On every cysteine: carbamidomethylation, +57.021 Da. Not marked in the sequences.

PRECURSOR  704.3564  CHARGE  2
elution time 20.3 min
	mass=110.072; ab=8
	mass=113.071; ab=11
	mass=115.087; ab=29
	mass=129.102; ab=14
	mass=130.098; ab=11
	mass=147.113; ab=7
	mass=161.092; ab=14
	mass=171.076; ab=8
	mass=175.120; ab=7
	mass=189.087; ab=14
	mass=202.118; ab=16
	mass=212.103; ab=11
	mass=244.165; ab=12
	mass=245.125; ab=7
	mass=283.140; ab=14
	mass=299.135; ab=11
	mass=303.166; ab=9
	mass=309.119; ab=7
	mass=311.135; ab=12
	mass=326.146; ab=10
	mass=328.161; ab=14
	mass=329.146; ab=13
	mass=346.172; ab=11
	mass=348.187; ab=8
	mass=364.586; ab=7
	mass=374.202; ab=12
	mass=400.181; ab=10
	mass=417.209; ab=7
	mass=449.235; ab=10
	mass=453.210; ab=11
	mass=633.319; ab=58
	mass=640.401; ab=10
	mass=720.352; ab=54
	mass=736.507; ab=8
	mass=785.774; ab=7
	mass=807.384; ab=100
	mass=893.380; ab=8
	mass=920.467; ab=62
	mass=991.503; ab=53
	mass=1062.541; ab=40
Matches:
- TSR(cit)AALSSPSTGGSK [0.90]
Modifications: citrullination on R3
Elemental formula: C56H98N18O24
Explained intensity: 69%
From protein: Connector enhancer of kinase suppressor of Ras 1 (cnksr1, A0A671VAN0)
Position in protein: 629-643
Organism: Sparus aurata
Observed mass: 1406.698 Da
Order taken from the database: T1-S2, P9-S10, G12-S14
Assignments:
129.102,y1-H2O
147.113,y1
161.092,a2
171.076,b2-H2O
189.087,b2
245.125,internal SR(cit)
328.161,b3-H2O
329.146,b3-NH3
346.172,b3
348.187,y4
400.181,b4-NH3
417.209,b4
449.235,y5
633.319,y7
720.352,y8
807.384,y9
920.467,y10
991.503,y11
1062.541,y12

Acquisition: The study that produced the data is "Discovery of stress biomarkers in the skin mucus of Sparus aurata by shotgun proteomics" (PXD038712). The sample derives from Sparus aurata. Conditions of this sample: material: skin mucus; treatment: hypoxia. Proteins were digested with trypsin. Data acquired on Q Exactive.